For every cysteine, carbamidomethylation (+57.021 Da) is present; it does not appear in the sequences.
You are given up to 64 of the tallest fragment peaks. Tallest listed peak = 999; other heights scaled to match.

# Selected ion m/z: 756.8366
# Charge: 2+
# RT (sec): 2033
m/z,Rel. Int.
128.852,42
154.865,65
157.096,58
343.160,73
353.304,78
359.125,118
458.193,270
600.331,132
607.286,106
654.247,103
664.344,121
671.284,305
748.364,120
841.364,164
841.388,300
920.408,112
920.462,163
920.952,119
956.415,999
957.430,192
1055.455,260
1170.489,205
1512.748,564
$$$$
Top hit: VGADDVDGIDM[+15.9949]AYR
Conf.: almost certain, 99%
Chemical formula: C62H97N17O25S | Share of listed intensity explained: 56% | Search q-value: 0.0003 | Precursor neutral mass: 1511.659 Da | Order not shown by the fragments: V1-G2, A3-D4, G8-I9, M11-R14
Peaks accounted for:
m/z 157.10: b2
m/z 343.16: b4
m/z 458.19: b5
m/z 607.29: y5-64
m/z 654.25: y5-17
m/z 671.28: y5
m/z 841.39: y7
m/z 956.42: y8
m/z 957.43: b10
m/z 1170.49: y10

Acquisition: Sample source (organism): Drosophila melanogaster. Conditions of this sample: strain: S2 cells; material: nuclear extract; extract: immunoprecipitation eluate. Enzymatic digestion was performed using trypsin. Spectra were acquired on Orbitrap Fusion Lumos.